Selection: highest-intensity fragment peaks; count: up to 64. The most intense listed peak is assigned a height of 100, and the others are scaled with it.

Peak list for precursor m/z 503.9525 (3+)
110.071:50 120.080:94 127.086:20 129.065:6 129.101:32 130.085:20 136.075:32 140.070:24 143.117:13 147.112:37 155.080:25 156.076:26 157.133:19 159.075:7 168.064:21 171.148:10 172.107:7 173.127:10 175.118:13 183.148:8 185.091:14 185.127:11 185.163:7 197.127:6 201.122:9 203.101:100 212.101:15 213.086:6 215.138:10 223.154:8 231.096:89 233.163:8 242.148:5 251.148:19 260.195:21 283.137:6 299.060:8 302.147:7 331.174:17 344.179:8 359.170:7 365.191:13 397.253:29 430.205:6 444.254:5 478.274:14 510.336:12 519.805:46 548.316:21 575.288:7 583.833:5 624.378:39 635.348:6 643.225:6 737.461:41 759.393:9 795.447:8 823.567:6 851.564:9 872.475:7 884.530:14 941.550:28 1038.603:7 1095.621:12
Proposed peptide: TEIAGPGFINIHLK
ID confidence: 0.99
Calculated mass: 1508.8351 Da; Bond coverage: 12 of 13; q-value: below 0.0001; Protein's organism: Sparus aurata; Measured neutral mass: 1508.836 Da; Residues the ladder does not order: T1-E2
Fragment annotation: 147.112 (y1), 260.195 (y2), 397.253 (y3), 510.336 (y4), 624.378 (y5), 737.461 (y6), 884.530 (y7), 941.550 (y8), 1038.603 (y9), 519.805 (y9^2+), 1095.621 (y10), 548.316 (y10^2+), 583.833 (y11^2+), 231.096 (b2), 344.179 (b3), 129.101 (y1-18), 130.085 (y1-17), 213.086 (b2-18), 203.101 (a2), 127.086 (int(GP-28)), 129.065 (int(AG)), 155.080 (int(GP)), 157.133 (int(IA-28)), 185.127 (int(IA)), 212.101 (int(GPG)), 223.154 (int(IH-28)), 242.148 (int(IAG)), 251.148 (int(IH)), 283.137 (int(AGPG)), 302.147 (int(PGF)), 359.170 (int(GPGF)), 365.191 (int(NIH)), 478.274 (int(INIH)), 110.071 (Imm-H), 120.080 (Imm-F)

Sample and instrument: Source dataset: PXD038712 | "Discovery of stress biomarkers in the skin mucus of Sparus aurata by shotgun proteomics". Sampled organism(s): Sparus aurata. The sample: material: skin mucus; treatment: repeated net-handling. Cleaved with trypsin. Spectrometer: Q Exactive.